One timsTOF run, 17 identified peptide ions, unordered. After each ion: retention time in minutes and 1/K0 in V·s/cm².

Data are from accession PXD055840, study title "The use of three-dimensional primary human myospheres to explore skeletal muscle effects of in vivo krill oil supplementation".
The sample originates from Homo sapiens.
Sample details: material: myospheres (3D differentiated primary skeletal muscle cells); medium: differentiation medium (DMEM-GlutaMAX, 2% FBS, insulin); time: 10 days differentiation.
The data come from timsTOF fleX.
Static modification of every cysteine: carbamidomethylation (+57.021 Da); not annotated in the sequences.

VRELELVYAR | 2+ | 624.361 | 22.4 min | 0.923
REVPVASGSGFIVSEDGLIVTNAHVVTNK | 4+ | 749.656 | 31.1 min | 1.009
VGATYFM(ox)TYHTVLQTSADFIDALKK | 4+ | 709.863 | 41.1 min | 0.938
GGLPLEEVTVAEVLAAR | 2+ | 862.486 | 41.6 min | 1.077
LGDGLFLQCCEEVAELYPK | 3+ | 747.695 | 38.0 min | 0.962
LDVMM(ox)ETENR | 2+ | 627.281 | 18.3 min | 0.884
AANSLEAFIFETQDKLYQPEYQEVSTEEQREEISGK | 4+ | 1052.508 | 37.9 min | 1.052
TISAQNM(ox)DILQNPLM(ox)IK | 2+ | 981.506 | 32.5 min | 1.129
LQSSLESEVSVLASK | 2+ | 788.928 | 31.8 min | 1.037
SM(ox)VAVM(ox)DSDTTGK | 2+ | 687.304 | 8.2 min | 0.914
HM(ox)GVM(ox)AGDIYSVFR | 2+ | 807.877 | 27.9 min | 1.025
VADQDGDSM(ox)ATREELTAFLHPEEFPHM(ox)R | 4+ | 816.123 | 30.9 min | 0.991
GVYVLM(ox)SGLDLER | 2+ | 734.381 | 31.9 min | 1.004
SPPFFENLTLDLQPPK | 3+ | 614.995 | 40.7 min | 0.861
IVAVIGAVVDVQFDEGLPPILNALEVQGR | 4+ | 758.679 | 42.1 min | 1.008
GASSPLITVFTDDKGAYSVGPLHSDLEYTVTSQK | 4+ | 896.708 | 35.7 min | 1.080
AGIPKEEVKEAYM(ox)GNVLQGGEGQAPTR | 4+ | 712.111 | 20.3 min | 0.944